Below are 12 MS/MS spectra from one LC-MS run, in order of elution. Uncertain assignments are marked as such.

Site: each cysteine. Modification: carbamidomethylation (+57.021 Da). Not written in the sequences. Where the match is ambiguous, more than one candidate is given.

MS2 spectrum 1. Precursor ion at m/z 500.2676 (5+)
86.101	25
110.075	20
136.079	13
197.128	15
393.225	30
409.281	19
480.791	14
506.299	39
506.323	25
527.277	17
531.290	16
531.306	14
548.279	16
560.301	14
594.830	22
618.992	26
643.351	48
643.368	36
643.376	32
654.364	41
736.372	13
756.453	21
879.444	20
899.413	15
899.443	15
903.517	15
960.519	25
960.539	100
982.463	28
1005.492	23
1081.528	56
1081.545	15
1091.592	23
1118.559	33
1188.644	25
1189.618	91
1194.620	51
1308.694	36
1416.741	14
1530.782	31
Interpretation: no reliable match

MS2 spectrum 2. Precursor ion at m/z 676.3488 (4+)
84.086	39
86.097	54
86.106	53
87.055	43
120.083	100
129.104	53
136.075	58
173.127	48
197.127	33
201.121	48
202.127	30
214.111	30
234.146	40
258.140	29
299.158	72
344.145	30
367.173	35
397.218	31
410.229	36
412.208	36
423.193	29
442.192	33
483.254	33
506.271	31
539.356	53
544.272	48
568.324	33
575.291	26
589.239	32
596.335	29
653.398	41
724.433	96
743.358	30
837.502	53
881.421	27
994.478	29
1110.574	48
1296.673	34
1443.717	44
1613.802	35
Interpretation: unassigned

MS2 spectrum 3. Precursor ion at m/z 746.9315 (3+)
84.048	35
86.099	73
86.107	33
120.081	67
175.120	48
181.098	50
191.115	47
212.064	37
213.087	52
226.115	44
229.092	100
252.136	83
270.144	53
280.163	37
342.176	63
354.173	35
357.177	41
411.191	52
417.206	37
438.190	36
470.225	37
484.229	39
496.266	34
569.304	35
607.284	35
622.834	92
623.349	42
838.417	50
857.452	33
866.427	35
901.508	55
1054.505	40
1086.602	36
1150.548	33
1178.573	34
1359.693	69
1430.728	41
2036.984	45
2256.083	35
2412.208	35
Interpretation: no peptide assigned

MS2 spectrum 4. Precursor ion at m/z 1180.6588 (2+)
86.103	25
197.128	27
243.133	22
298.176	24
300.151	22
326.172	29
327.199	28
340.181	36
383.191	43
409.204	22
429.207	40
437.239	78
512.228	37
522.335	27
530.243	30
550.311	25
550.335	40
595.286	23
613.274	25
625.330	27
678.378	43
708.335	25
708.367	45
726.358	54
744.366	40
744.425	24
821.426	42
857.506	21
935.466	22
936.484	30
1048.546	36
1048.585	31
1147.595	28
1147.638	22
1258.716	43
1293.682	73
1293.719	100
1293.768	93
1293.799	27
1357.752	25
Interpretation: ADIETLTIPIPPLEIQQEIVK
Reliability: 90%
Peak labels:
1293.719 y11+
726.358 b7-H2O+
678.378 int. PPLEIQ
744.366 b7+
512.228 b5-H2O+
340.181 int. PLE
530.243 b5+
936.484 b9-H2O+
625.330 b6-H2O+
744.425 y6+
300.151 b3+
857.506 y7+

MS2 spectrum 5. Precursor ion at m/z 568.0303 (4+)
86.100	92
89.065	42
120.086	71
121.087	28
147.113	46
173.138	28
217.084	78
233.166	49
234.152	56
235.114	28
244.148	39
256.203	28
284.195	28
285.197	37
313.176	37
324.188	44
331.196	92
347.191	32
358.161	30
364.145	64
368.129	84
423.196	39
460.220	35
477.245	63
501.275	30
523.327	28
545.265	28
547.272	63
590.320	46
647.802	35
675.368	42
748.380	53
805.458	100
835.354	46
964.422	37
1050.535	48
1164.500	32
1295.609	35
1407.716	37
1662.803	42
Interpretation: TDFILGQSLEDFLDKTDPSK
Reliability: 99%
Peak labels:
331.196 y3+
217.084 b2+
364.145 b3+
547.272 y5+
1050.535 y9+
147.113 y1+
590.320 b5+
1662.803 y15-NH3+
675.368 y6+
1407.716 y12+
647.802 y11++
358.161 int. LED
284.195 int. ILG

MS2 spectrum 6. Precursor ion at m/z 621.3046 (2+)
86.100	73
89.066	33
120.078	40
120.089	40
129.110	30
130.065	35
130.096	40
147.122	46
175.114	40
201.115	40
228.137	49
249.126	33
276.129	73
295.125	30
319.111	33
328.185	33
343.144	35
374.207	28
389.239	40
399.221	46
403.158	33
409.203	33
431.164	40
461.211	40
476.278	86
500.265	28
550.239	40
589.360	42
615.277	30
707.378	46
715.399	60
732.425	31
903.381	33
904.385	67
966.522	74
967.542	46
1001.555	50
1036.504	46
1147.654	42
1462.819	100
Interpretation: none found

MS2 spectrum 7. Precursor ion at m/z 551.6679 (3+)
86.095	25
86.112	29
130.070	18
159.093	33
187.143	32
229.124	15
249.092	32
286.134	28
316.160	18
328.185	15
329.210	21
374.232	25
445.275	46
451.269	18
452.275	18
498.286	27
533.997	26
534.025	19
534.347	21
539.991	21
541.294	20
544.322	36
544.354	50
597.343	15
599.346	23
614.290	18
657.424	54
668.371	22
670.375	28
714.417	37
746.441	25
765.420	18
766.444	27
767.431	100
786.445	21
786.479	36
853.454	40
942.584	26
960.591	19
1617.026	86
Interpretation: no reliable match

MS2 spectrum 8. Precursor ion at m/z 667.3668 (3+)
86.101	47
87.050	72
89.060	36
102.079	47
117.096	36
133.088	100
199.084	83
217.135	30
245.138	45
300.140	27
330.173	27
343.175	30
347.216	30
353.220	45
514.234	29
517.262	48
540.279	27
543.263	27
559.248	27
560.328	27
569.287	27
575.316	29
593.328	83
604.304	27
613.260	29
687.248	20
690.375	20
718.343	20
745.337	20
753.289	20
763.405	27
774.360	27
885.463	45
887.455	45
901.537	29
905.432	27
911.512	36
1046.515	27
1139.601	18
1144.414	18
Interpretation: none found

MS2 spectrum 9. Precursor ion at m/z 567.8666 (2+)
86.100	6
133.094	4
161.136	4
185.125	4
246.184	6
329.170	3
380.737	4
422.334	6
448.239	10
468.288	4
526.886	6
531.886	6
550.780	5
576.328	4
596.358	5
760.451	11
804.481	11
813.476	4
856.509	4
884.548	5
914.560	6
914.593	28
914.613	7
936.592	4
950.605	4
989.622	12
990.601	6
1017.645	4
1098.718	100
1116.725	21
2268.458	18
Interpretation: no reliable match

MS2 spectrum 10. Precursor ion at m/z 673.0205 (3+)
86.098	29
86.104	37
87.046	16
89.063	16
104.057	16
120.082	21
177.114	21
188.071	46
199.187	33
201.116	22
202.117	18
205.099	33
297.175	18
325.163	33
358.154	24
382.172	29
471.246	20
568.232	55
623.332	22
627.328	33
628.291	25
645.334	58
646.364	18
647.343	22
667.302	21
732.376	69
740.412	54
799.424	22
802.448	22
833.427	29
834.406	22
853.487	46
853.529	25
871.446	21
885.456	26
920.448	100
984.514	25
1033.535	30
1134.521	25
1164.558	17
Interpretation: ILGVEEVIMLSTSPMELR
Reliability: 90%
Peak labels:
920.448 y8+
732.376 y6+
645.334 y5+
740.412 b7+
853.487 b8+
627.328 y5-H2O+
1033.535 y9+
86.098 L/I immonium
833.427 y7+
623.332 b6-H2O+
471.246 int. EEVI
1164.558 y10+

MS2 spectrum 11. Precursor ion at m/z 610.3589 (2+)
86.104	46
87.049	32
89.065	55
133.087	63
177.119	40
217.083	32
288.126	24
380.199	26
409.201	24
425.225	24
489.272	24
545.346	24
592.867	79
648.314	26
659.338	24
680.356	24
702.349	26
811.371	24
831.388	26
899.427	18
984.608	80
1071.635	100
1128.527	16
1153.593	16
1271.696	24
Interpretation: unknown

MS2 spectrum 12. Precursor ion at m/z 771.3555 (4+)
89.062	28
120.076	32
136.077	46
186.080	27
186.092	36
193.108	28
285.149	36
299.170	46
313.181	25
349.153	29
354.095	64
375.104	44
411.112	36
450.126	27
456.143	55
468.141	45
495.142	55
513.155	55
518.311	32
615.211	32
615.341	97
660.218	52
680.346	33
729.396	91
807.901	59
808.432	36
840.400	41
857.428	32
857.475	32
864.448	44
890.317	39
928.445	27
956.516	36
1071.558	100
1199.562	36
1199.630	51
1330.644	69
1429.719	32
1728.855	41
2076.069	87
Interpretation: no confident match

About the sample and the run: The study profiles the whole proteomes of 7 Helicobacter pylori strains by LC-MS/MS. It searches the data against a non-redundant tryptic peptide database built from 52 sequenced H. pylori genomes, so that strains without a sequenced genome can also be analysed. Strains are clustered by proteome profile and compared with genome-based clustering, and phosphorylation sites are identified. Bacterial cell lysates digested with trypsin, with phosphopeptide analysis; LC-MS/MS on Q Exactive and TripleTOF 5600 instruments. Experimental condition: organism: Helicobacter pylori. Proteolysis was carried out with trypsin.